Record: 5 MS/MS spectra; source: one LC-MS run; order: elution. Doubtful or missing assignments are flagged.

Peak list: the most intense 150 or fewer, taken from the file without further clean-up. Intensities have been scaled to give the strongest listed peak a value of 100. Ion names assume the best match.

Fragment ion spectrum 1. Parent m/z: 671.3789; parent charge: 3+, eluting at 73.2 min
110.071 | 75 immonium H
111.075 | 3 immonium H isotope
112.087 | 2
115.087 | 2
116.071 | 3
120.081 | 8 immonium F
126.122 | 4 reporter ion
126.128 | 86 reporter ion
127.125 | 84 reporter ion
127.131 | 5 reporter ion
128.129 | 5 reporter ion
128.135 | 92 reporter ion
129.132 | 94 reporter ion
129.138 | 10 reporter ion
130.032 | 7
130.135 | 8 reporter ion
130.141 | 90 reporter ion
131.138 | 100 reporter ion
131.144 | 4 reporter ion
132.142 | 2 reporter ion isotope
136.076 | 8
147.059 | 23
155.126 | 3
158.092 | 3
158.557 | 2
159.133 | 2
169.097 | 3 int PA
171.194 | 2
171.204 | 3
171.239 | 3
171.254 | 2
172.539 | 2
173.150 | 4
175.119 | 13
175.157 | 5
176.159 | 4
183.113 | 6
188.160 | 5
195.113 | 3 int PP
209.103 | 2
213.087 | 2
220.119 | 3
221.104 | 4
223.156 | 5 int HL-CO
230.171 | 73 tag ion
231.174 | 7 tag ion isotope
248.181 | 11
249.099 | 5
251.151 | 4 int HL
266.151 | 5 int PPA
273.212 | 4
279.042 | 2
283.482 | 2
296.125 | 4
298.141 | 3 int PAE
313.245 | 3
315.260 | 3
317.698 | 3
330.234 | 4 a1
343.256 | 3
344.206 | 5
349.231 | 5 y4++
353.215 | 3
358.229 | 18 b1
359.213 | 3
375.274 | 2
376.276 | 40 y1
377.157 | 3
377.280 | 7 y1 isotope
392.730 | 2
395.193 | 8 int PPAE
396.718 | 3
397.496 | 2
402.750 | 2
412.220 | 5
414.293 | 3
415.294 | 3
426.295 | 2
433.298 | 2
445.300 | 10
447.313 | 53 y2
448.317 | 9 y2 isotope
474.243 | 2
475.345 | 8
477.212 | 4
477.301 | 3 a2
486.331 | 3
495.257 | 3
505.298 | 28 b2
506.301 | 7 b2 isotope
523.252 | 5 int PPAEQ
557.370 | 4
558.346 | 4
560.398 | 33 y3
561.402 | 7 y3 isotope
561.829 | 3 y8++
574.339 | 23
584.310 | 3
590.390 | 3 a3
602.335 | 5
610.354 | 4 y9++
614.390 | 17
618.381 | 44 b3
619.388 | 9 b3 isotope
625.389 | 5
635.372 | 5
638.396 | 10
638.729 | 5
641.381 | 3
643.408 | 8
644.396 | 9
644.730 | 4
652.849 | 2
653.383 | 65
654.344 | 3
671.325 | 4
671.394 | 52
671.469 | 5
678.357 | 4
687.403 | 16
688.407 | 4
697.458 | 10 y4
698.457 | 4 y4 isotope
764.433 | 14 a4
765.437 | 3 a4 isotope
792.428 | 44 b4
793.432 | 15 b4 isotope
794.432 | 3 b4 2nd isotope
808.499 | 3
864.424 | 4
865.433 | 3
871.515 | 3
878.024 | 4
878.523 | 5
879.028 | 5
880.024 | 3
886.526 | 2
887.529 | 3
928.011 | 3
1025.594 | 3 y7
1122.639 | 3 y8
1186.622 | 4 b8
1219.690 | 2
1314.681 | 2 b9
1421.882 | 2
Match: [+229.1629]-QFLC[+71.0371]PPAEQHLAK[+229.1629] via the M+1 peak (fairly confident, 90%)

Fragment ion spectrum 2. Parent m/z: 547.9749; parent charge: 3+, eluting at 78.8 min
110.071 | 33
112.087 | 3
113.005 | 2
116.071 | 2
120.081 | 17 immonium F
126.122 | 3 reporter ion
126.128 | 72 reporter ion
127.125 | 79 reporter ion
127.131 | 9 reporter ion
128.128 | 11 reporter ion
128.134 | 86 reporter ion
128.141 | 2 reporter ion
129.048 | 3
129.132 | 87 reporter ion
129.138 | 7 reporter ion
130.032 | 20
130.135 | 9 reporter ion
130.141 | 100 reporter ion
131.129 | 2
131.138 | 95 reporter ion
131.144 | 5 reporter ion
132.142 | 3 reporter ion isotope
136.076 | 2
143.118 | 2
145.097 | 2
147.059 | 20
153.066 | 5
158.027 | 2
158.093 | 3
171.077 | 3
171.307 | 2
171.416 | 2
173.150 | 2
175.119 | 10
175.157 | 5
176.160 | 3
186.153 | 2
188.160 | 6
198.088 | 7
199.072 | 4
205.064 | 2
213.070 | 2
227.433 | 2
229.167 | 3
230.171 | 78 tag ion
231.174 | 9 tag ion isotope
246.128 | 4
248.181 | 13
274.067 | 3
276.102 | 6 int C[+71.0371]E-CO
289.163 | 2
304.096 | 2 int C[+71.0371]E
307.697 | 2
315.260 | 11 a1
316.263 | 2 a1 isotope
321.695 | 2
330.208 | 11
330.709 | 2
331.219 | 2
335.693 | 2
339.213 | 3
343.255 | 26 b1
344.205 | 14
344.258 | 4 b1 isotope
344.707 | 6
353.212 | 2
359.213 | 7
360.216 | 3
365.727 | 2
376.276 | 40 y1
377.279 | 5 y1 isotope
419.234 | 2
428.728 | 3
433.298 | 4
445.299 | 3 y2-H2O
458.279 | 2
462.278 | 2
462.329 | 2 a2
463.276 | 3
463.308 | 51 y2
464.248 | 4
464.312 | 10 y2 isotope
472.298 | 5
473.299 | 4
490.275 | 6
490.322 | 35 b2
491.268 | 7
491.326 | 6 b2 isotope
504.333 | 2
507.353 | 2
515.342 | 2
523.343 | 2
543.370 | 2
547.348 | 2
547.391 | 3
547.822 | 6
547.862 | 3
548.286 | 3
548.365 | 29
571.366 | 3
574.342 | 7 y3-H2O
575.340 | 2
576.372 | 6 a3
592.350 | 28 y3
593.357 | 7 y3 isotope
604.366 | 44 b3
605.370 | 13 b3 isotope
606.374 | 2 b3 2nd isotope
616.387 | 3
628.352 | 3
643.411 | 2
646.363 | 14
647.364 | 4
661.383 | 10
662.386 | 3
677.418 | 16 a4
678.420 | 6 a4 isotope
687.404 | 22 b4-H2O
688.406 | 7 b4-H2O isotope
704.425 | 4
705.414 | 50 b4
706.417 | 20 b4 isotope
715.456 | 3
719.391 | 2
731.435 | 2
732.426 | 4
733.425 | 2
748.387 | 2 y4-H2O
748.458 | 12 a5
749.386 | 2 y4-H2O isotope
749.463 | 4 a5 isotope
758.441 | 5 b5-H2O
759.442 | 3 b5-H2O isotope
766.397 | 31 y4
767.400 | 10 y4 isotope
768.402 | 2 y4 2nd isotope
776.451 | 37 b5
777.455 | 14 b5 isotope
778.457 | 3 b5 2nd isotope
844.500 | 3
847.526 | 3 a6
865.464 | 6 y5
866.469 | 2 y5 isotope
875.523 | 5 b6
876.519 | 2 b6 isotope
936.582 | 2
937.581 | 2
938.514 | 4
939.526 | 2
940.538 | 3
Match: [+229.1629]-LFNTAVC[+71.0371]ESK[+229.1629] via the M+1 peak (fairly confident, 90%)

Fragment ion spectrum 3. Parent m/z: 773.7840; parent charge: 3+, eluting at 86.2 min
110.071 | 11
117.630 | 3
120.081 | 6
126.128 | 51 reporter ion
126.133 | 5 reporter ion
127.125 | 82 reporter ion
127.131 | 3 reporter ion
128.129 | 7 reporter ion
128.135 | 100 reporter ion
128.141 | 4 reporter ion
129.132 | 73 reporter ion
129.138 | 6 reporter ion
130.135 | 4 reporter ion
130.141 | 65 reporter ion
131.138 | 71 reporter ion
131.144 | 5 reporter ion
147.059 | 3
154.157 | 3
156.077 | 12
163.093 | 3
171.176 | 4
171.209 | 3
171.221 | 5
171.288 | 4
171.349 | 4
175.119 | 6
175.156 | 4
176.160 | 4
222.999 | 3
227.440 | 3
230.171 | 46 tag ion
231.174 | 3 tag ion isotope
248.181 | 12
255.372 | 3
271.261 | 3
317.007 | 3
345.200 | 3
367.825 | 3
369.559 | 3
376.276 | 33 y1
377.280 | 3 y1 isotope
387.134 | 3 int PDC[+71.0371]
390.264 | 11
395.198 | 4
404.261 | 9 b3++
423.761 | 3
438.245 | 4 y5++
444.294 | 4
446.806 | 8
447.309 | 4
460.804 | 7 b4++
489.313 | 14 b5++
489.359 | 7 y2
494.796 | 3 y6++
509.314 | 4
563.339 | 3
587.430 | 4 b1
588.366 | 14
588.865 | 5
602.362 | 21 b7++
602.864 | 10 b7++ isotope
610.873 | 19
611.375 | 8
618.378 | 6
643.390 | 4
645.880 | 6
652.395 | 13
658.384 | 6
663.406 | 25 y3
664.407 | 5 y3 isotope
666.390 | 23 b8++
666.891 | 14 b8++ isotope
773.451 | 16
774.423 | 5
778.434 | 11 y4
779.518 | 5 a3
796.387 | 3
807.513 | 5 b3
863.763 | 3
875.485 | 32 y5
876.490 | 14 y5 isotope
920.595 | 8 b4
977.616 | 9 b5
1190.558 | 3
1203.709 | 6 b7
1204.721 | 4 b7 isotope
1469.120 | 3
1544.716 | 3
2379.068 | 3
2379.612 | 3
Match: [+229.1629]-K[+229.1629]GYLGPEQLPDC[+71.0371]LK[+229.1629] (fairly confident, 90%)

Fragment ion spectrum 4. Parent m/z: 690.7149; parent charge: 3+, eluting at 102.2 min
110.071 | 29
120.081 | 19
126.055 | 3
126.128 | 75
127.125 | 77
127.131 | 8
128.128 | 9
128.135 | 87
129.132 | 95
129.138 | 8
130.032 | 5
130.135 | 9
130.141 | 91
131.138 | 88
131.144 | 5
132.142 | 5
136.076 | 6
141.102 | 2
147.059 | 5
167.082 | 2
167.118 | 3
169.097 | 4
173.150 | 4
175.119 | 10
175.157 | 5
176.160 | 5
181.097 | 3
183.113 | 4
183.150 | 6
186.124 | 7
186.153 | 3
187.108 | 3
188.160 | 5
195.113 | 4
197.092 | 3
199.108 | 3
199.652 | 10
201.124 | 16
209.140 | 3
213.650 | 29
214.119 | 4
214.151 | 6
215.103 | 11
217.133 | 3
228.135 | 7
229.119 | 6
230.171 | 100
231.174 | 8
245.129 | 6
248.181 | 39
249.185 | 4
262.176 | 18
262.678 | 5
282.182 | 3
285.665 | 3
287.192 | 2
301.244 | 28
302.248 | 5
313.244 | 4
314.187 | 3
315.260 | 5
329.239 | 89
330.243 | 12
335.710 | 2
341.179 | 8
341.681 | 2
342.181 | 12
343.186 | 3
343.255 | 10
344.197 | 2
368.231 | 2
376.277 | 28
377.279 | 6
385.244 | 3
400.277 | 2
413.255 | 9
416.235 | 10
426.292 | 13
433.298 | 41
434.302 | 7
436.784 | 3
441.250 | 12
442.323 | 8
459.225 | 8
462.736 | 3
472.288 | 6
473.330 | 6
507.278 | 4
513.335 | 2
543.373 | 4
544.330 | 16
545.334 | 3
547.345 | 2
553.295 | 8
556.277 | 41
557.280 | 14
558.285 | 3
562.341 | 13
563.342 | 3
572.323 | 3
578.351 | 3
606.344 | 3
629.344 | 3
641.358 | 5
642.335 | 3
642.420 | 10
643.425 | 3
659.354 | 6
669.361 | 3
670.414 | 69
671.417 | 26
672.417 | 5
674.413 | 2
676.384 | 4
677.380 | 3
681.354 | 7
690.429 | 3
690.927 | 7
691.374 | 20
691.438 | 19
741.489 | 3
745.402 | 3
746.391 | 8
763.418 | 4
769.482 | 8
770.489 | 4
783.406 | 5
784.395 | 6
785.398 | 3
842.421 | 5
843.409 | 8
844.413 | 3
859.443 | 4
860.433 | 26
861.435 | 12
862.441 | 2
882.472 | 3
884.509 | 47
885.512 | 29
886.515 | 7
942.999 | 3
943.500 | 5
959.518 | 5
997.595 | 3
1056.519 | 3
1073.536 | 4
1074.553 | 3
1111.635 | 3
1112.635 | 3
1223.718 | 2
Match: unidentified

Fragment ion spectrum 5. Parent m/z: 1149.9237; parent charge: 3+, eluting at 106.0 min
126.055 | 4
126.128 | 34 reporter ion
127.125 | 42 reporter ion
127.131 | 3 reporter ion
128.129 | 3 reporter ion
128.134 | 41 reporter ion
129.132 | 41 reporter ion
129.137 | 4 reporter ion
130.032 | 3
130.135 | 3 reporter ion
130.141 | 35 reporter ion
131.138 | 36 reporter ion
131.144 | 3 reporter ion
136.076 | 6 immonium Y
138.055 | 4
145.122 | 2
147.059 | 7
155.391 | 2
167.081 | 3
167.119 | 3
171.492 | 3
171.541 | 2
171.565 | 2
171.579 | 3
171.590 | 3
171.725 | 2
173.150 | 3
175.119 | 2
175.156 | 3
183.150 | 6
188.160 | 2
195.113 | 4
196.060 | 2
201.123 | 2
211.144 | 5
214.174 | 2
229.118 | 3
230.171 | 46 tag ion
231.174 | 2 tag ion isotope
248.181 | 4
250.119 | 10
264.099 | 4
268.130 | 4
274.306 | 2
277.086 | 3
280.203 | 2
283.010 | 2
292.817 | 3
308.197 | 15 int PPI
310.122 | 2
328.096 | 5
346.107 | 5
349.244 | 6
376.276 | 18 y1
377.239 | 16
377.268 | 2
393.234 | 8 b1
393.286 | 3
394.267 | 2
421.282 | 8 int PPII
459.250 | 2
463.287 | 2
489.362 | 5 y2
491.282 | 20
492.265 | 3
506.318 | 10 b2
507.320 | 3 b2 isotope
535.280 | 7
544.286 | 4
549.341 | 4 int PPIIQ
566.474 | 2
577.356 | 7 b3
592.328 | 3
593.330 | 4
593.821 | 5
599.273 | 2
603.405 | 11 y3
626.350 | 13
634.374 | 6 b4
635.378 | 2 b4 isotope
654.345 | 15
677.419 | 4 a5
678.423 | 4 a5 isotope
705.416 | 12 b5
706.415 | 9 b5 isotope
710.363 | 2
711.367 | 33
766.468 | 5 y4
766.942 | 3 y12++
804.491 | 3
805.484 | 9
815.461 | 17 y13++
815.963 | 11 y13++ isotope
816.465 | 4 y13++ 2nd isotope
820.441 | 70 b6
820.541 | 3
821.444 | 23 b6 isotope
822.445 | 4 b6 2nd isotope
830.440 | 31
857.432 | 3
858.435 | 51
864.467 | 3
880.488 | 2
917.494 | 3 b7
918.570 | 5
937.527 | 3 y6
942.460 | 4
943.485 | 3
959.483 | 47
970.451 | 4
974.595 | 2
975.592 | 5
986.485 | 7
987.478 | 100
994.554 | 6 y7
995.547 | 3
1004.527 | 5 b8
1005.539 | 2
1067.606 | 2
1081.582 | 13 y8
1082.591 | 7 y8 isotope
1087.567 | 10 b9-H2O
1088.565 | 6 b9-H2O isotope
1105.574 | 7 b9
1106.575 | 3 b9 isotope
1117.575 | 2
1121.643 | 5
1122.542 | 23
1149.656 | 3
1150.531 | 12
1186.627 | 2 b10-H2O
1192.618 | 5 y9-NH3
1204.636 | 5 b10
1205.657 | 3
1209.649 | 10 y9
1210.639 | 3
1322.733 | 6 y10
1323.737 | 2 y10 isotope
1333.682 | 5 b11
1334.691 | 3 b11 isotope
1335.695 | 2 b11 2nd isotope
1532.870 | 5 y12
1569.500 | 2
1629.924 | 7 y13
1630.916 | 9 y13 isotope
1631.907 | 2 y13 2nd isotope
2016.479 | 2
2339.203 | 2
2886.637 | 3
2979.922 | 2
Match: [+229.1629]-YLAGADPSTVEM[+15.9949]C[+71.0371]YPPIIQSGGNYNLK[+229.1629] via the M+1 peak (fairly confident, 90%)

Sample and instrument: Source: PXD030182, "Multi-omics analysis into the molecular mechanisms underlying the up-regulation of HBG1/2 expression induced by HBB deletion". Sample source (organism): Homo sapiens. The study asks how homozygous knockout of HBB in the human erythroid progenitor cell line HUDEP2 leads to up-regulation of HBG1/2 (fetal globin). Wild-type and HBB-knockout cells (three biological replicates each) were compared by ATAC-seq, RNA-seq, TMT-labelled proteomics and TiO2-enriched phosphoproteomics. Sample conditions: strain: HUDEP2; material: cells; mixed conditions: wild type and HBB knockout. Protein cleavage by trypsin. Spectra were acquired by HCD fragmentation; the instrument was LTQ Orbitrap.